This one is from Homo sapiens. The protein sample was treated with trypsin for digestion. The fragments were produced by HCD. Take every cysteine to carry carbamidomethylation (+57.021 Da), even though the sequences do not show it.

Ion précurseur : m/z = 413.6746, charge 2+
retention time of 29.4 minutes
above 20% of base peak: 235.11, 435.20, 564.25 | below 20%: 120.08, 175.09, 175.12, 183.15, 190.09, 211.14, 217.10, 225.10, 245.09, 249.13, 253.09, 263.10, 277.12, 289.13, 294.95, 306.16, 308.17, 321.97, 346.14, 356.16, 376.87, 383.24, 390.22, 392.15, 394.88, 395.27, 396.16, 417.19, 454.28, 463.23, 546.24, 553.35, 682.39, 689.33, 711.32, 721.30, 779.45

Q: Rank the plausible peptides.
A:
#1 DFEEMR | 98%

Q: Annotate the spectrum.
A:
ion	m/z
immonium F	120.08
y1	175.12
a2	235.11
b2-H2O	245.09
FE-CO internal	249.13
b2	263.10
FE internal	277.12
y2-NH3	289.13
y2	306.16
y5^2	356.16
b3	392.15
y3-H2O	417.19
y3	435.20
y4-H2O	546.24
y4	564.25
y5	711.32